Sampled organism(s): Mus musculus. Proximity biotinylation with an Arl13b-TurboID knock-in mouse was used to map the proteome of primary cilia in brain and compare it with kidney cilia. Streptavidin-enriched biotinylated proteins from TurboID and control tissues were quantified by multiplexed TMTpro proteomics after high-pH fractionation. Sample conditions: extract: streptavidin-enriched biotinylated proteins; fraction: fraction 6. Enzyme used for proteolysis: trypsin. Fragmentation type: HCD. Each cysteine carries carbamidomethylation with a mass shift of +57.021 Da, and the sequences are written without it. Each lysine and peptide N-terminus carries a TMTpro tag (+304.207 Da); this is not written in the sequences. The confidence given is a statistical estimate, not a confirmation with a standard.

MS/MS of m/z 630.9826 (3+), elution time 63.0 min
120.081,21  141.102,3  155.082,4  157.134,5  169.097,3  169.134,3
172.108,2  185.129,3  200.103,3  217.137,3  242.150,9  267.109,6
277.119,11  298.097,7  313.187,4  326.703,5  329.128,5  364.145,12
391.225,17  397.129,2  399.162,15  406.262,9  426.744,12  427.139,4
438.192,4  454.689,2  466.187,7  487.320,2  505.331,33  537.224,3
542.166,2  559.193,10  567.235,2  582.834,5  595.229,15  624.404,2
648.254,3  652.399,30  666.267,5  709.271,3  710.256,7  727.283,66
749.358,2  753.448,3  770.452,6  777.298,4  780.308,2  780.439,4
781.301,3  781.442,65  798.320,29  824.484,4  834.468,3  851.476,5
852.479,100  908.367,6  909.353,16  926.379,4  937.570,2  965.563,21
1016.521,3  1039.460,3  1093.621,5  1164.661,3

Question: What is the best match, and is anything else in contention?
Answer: TVFEALQAPACHEN (very strong, 99%)

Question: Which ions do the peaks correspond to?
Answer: {"120.08": "imm. F", "141.10": "int AP-CO", "157.13": "int AL-CO", "169.10": "int AP", "172.11": "int QA-CO", "185.13": "int AL", "200.10": "int QA", "242.15": "int LQ", "267.11": "int HE", "277.12": "int FE", "298.10": "int CH", "313.19": "int ALQ", "329.13": "int PAC", "364.15": "y6²⁺", "399.16": "y3", "406.26": "b1", "427.14": "int CHE", "454.69": "y8-H2O²⁺", "466.19": "int PACH", "487.32": "b2-H2O", "505.33": "b2", "542.17": "y4-NH3", "559.19": "y4", "595.23": "int PACHE", "624.40": "a3", "652.40": "b3", "709.27": "y6-H2O", "710.26": "y6-NH3", "727.28": "y6", "753.45": "a4", "780.31": "y7-H2O", "781.30": "y7-NH3", "781.44": "b4", "798.32": "y7", "824.48": "a5", "834.47": "b5-H2O", "852.48": "b5", "908.37": "y8-H2O", "909.35": "y8-NH3", "926.38": "y8", "937.57": "a6", "965.56": "b6", "1039.46": "y9", "1093.62": "b7", "1164.66": "b8"}